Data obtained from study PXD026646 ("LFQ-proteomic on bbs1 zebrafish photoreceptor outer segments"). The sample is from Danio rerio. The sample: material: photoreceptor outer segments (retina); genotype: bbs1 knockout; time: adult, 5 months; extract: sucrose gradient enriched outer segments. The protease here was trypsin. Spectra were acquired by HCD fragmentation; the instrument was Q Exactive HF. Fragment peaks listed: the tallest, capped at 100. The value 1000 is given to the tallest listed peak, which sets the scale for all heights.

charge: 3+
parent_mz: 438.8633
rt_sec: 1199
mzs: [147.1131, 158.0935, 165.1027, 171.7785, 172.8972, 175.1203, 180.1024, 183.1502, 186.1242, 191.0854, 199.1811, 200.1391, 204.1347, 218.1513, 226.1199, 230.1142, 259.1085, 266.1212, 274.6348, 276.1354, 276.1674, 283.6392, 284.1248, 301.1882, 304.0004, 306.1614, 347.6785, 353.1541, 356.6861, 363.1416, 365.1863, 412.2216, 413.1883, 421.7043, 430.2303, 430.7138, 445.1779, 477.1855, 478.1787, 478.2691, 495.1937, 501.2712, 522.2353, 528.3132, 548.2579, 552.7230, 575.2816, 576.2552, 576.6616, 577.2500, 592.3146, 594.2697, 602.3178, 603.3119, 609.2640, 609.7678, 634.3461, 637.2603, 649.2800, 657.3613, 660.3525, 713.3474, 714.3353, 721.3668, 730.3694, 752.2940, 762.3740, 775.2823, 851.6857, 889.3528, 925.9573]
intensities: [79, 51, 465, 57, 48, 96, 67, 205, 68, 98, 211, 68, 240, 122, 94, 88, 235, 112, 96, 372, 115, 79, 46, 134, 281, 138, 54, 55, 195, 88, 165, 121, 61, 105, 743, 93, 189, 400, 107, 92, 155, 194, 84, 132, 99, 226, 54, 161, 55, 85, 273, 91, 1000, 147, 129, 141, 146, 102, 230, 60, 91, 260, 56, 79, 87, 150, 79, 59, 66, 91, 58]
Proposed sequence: PLSGAHDDSEMR (prob. 0.90)
Modified residues: none
Calculated mass: 1313.5670 Da
Error: +0.8 ppm
Bond coverage: 8 of 11
From protein: VAMP (Vesicle-associated membrane protein)-associated protein A, like isoform X1 (vapal, A0AC58GQ68)
Position in protein: 208-219
Residues the ladder does not order: S3-A5, S9-E10
Fragment annotation: {"175.1203": "y_1+", "306.1614": "y_2+", "522.2353": "y_4+", "637.2603": "y_5+", "752.2940": "y_6+", "889.3528": "y_7+", "445.1779": "y_7++", "552.7230": "y_10++", "609.2640": "y_11++", "158.0935": "y_1-NH3+", "183.1502": "a_2+", "609.7678": "y_11++ isotope"}